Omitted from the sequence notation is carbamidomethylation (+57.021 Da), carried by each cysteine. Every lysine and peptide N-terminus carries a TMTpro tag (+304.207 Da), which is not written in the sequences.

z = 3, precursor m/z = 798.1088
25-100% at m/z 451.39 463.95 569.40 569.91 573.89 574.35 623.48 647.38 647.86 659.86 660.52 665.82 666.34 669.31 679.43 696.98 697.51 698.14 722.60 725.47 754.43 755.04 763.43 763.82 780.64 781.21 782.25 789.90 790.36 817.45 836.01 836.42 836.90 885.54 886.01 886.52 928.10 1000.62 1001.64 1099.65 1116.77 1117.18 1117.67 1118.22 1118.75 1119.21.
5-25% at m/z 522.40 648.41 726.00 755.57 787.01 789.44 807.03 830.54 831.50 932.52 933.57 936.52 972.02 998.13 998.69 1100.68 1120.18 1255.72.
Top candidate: VAGHSLGYGFVN[+0.9840]YVTAK
ID confidence: near certain, 98%
Close rivals: none
Mods: deamidation on N12
Chemical formula: C99[13C]14H172N22[15N]4O30
Theoretical neutral mass: 2391.3084 Da
Explained intensity: 26%
Cleavages seen: 9 of 16
Protein's organism: Homo sapiens
Measured neutral mass: 2391.305 Da
Order taken from the database: V1-G7, Y8-G9
Peaks accounted for:
451.39	y1
522.40	y2
623.48	y3
722.60	y4
1000.62	y6
1099.65	y7
463.95	b7^2
573.89	b9^2
647.38	b10^2
696.98	b11^2
754.43	b12^2
836.01	b13^2
885.54	y5 or b14^2
1100.68	y7 isotope

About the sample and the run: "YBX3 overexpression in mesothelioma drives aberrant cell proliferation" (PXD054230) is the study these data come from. The origin of the sample is Homo sapiens. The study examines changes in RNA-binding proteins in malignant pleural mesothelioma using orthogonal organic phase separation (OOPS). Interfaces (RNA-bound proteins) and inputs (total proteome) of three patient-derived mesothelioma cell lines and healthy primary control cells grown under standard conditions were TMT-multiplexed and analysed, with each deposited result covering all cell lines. Sample details: material: cultured cells; extract: OOPS interface (RNA-bound proteins); mixed conditions: mesothelioma patient-derived cell lines 7T, 8T, 13T and healthy primary control cells. Digestion protease: trypsin. Instrument: Orbitrap Fusion Lumos; fragmentation: CID. The fragment scans are low resolution (about ±0.5 m/z).